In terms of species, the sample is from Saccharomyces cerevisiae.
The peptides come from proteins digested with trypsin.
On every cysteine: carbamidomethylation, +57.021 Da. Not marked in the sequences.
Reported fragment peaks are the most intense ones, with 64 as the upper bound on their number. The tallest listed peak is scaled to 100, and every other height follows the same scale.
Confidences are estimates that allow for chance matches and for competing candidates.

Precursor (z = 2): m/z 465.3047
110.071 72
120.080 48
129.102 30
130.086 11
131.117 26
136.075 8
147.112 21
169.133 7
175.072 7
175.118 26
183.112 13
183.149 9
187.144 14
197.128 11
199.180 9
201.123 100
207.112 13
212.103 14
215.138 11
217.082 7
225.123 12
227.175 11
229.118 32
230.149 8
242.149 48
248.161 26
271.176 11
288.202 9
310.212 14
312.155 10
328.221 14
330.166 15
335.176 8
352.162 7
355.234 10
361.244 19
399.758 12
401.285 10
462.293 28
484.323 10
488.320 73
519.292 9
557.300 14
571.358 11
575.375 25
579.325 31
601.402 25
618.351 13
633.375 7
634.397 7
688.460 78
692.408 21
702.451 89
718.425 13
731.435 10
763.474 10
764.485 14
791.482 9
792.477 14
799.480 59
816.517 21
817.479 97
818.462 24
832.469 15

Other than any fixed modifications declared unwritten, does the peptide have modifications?
No, none to report.

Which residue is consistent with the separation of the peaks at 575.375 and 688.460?
Here the gap is 113.085, a match for leucine or isoleucine (L/I) with its residue mass of 113.084.

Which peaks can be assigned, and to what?
688.460: y6
242.149: b2
129.102: y1-18
462.293: y4
248.161: y2
575.375: y5
147.112: y1
816.517: y7
361.244: y3
310.212: internal-LLT-18
328.221: internal-LLT
225.123: b2-17
399.758: y7-18^2
130.086: y1-17
355.234: b3
230.149: y2-18

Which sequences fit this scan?
IQLLTLTK (confidence 0.99)
Likely co-fragmented peptide: IDTISLLR [z=2] - y1 175.118, b2 229.118, y2 288.202, b3 330.166, y3 401.285, y4 488.320, y5 601.402, y6 702.451, y7 817.479